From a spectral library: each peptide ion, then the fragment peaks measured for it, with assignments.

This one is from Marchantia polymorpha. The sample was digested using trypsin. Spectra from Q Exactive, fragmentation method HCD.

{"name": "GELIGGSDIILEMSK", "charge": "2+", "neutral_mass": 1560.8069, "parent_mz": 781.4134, "mz": [102.056,104.054,110.072,120.081,129.102,130.050,130.087,136.076,141.067,143.118,147.077,147.113,159.077,159.114,171.114,173.093,173.129,175.120,183.150,185.092,187.072,187.109,199.180,200.140,201.124,213.160,217.119,217.138,227.176,228.134,234.145,243.135,244.093,258.109,272.160,290.187,300.156,300.188,313.153,318.183,365.185,385.246,405.144,413.236,430.192,450.184,465.248,467.208,494.229,495.202,521.219,538.243,543.277,566.239,586.329,607.311,720.396,813.458,833.463,1036.536,1092.544,1149.586,1262.656,1263.654], "intensity": [9,10,12,28,23,8,7,27,7,7,14,10,22,6,7,7,8,7,6,6,65,10,29,9,9,7,23,7,13,10,14,6,6,8,20,10,100,7,7,16,10,10,15,7,7,8,11,7,14,61,7,8,7,6,11,20,8,6,6,6,11,64,8,11], "label": ["immonium E","immonium M","","","y1-H2O","","y1-NH3","","","IG-CO internal","","y1","a2","","IG internal","","","","","","b2","","LI-CO internal","","","","y2-NH3","","LI internal","IGG internal","y2","EL internal","","","a3","","b3","","","","y3","a4","","b4","","","","","y4","","","","","","","y5","y6","","","","","y11","y12","y12 M+1"]}
Match confidence: 99%

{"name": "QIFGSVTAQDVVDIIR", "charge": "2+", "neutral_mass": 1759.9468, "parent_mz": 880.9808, "mz": [101.072,102.056,104.054,120.081,125.514,129.066,129.103,133.061,136.076,147.077,159.092,169.098,169.134,173.093,175.120,185.167,186.125,196.145,197.129,201.125,205.099,214.156,224.139,225.125,226.120,242.150,274.120,288.205,292.131,296.199,327.167,371.207,372.193,373.191,389.219,401.287,429.215,474.241,498.233,515.260,516.246,516.317,569.304,596.312,597.307,614.334,615.382,698.345,714.451,716.360,829.480,863.459,871.976,940.492,957.545,958.524,1028.577,1029.564,1129.628,1131.602,1228.697,1315.726,1372.737,1519.814], "intensity": [13,6,6,54,6,12,11,7,11,6,5,7,12,13,27,6,5,25,32,11,10,100,23,9,8,44,14,12,10,6,6,11,21,8,8,27,15,6,21,11,9,17,7,6,11,7,12,8,24,6,27,7,47,8,30,10,42,14,91,6,17,16,22,35], "label": ["a1","","","immonium F","","","","","","","","","","TA internal","y1","","","","","VT internal","FG internal","a2","b2-H2O","b2-NH3","","b2","FGS-H2O internal","y2","FGS internal","","","b3-H2O","b3-NH3","","b3","y3","b4-NH3","","","b5-H2O","b5-NH3","y4","","","","b6-H2O","y5","","y6","b7-NH3","y7","","parent-H2O(2+)","","y8","","y9","","y10","","y11","y12","y13","y14"]}
Match confidence: 99%

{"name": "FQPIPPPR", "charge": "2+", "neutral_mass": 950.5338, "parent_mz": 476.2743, "mz": [104.071,114.092,120.081,123.081,126.056,129.103,133.086,136.076,149.045,157.134,159.092,165.103,165.117,167.056,169.098,169.134,175.119,177.113,183.150,185.166,186.093,197.130,207.114,210.026,211.144,221.087,225.043,226.156,233.643,233.664,239.096,242.081,244.109,245.129,248.142,248.185,259.108,272.174,276.135,279.172,288.204,295.105,299.063,309.193,338.183,338.711,352.200,369.122,369.226,376.224,378.912,387.274,392.170,393.737,406.245,418.757,424.953,449.252,466.278,505.257,569.350,579.359,581.283,676.415], "intensity": [4,2,100,2,2,4,10,3,3,3,3,50,3,7,3,2,5,3,35,2,2,3,2,4,15,3,8,2,32,2,11,9,2,2,3,5,17,3,32,2,3,5,6,2,4,2,3,5,6,4,2,2,3,3,2,3,3,11,71,2,2,2,4,97], "label": ["","","immonium F","","","","","","","","","","","","","","y1","","PI-CO internal","","","","","","PI internal","","","","y4(2+)","","","","","","a2","","b2-NH3","y2","b2","","","","","","","y6(2+)","y3-NH3","","y3","","","","","","","","","y4-NH3","y4","","","y5","","y6"]}
Match confidence: 99%

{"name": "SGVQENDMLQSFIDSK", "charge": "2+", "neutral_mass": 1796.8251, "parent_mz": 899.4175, "mz": [101.071,102.056,104.053,110.072,120.081,129.102,136.076,143.118,147.076,147.113,155.082,169.098,169.135,171.113,171.150,173.129,175.120,178.054,185.165,187.108,197.130,199.108,199.145,200.103,201.123,202.084,203.104,210.026,213.160,215.104,215.140,216.098,216.136,226.119,227.103,228.136,234.146,244.130,254.150,258.107,261.157,301.188,349.173,372.191,462.256,494.261,594.331,609.328,611.256,661.822,696.359,700.398,807.382,820.411,824.417,933.497,936.522,937.498,997.444,1187.624,1295.711,1296.715,1297.604,1426.644], "intensity": [43,29,22,27,72,100,69,24,17,28,39,18,22,25,25,19,45,15,68,45,21,26,17,17,24,18,32,41,42,15,29,17,30,16,28,35,50,56,21,17,19,28,51,26,22,25,26,26,16,18,53,16,25,23,27,21,16,28,16,20,16,36,17,18], "label": ["immonium Q","immonium E","immonium M","","immonium F","y1-H2O","","","","y1","","","","","","","","","","","","","","","","","","","","","","","a3","b3-H2O","","","y2","b3","","","","","y3","b4","y4","","","y5","","","y6","","y7-NH3","","y7","","","y8","","","","","y11","y12"]}
Match confidence: 99%

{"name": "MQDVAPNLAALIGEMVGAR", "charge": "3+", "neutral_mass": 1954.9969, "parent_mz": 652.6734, "mz": [104.053,118.087,120.081,133.086,169.098,171.113,173.129,175.120,177.112,187.108,199.145,199.181,201.124,212.103,213.160,217.155,230.077,242.149,252.134,260.107,270.145,282.181,301.114,303.178,316.152,341.219,351.204,354.142,369.214,372.153,375.134,383.266,402.245,435.213,443.190,467.261,470.732,486.299,487.296,506.250,506.751,514.263,528.304,533.286,542.258,545.241,599.347,641.322,662.329,698.408,719.352,721.348,754.407,756.330,797.471,832.433,853.475,869.409,945.517,1011.492,1016.563,1017.544,1087.575,1124.561], "intensity": [11,35,6,22,16,8,7,9,6,6,6,7,10,10,6,17,17,7,44,11,20,6,22,19,6,8,11,10,9,13,10,7,9,37,14,8,49,23,9,8,10,7,7,14,22,17,11,21,18,12,100,9,16,32,9,43,9,7,14,14,16,10,8,8], "label": ["immonium M","","","","","","","y1","","","","","","","","","","","","b2","","","","y3","","","","","","","b3","","y4","","","PNLAA internal","","","","","","","","y5","","b5","","","y6","","y7","","","b7","","y8","","b8","y9","b10","y10","","y11","b11"]}
Match confidence: 99%